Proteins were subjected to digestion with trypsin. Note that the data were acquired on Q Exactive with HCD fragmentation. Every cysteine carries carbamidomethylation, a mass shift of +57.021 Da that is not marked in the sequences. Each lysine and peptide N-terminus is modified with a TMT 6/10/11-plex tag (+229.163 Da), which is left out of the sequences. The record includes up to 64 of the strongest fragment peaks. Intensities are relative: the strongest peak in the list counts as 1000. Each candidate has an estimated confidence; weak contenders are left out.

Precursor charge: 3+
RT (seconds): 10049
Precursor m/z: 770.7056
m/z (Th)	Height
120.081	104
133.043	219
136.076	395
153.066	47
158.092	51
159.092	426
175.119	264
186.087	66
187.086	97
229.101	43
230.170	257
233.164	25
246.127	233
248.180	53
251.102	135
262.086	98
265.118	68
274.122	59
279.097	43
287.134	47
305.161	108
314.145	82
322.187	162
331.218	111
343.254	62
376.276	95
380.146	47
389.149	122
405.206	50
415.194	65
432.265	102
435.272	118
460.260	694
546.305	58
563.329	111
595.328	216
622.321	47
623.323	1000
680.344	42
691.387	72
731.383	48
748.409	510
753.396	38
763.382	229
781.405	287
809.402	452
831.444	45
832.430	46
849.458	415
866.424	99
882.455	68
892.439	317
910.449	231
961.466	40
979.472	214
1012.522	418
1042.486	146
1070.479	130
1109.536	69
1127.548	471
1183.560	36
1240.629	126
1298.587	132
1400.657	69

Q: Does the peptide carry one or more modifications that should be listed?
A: Nope.

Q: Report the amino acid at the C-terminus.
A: R = arginine.

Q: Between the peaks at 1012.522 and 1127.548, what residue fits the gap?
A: The step is 115.026; aspartate (D) has residue mass 115.027 and matches it.

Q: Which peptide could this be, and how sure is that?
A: TEYWTCIDYTGQQLFR [very high]

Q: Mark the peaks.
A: 175.119 [y1], 322.187 [y2], 435.272 [y3], 563.329 [y4], 691.387 [y5], 748.409 [y6], 849.458 [y7], 1012.522 [y8], 1127.548 [y9], 1240.629 [y10], 1400.657 [y11], 331.218 [b1], 460.260 [b2], 623.323 [b3], 809.402 [b4], 910.449 [b5], 1070.479 [b6], 1183.560 [b7], 1298.587 [b8], 158.092 [y1-NH3], 305.161 [y2-NH3], 546.305 [y4-NH3], 731.383 [y6-NH3], 831.444 [y7-H2O], 832.430 [y7-NH3], 1109.536 [y9-H2O], 892.439 [b5-H2O], 432.265 [a2], 595.328 [a3], 781.405 [a4], 882.455 [a5], 1042.486 [a6], 186.087 [internal GQ], 246.127 [internal CI-CO], 251.102 [internal DY-CO], 262.086 [internal TC], 265.118 [internal YT], 274.122 [internal CI], 279.097 [internal DY], 287.134 [internal TGQ], 314.145 [internal GQQ], 380.146 [internal DYT], 389.149 [internal CID], 415.194 [internal TGQQ], 120.081 [immonium F], 133.043 [immonium C(cam)], 136.076 [immonium Y], 159.092 [immonium W], 230.170 [whole tag]

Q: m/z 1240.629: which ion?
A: The ion y10 accounts for m/z 1240.629: the last 10 residues (IDYTGQQLFR), charge 1+.

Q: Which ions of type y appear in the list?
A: y1, y2, y3, y4, y5, y6, y7, y8, y9, y10 and y11.